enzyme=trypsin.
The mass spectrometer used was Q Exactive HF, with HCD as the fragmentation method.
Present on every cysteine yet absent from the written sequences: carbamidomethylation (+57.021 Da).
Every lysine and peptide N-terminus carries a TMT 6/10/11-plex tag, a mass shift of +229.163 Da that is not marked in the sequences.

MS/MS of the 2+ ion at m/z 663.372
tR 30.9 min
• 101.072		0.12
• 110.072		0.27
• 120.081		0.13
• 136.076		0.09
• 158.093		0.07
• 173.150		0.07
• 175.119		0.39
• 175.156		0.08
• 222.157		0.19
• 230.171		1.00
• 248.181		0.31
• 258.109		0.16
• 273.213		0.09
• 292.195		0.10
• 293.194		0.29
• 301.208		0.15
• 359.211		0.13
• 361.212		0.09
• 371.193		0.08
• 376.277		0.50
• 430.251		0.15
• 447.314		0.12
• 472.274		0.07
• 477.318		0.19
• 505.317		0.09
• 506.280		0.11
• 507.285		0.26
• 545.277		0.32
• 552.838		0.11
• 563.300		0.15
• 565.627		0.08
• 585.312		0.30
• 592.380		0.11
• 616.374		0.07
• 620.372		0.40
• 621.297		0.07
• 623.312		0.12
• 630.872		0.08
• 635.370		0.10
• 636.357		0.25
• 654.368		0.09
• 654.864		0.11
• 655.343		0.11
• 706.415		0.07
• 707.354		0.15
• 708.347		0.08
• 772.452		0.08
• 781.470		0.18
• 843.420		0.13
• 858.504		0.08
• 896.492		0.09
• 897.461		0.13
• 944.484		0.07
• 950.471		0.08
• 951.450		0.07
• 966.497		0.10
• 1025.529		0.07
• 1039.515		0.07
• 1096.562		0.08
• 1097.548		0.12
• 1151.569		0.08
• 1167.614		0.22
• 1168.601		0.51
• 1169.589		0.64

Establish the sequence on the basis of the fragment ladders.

Precursor (2+) at m/z 663.372: neutral mass 1324.729 Da.

We read the y series from the C-terminus, starting from water plus a proton (19.018):
y1 376.277: +357.259 = K(+229.16)
y2 505.317: +129.040 = E
y4 781.470: +276.153 = possibly L/I + Y
y5 896.492: +115.022 = D
y6 1025.529: +129.037 = E
How far from the last y ion to MH+? 300.21 = A with the terminal +229.16

b ladder (N-terminus first), start = proton (1.007):
b1 301.208: +300.201 = A with the terminal +229.16
b2 430.251: +129.043 = E
b3 545.277: +115.026 = D
b4 708.347: +163.070 = Y
b6 950.471: +242.124 = possibly E + L/I
From the final b ion to the whole peptide (MH+ minus water): 357.26 = K(+229.16)

Across the two ladders, b 708.347 to the complement of y 505.317: 113.08 = L/I

The matching peptide is AEDYLEK; 1324.728 Da is its calculated mass. The steps do not tell L from I, so the letters chosen there are not shown by the ladders.

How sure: firm
Peaks accounted for:
- 136.076: imm. Y
- 230.171: intact tag
- 273.213: a1
- 301.208: b1
- 376.277: y1
- 430.251: b2
- 505.317: y2
- 545.277: b3
- 654.368: p-H2O^2
- 654.864: p-NH3^2
- 708.347: b4
- 781.470: y4
- 896.492: y5
- 950.471: b6
- 1025.529: y6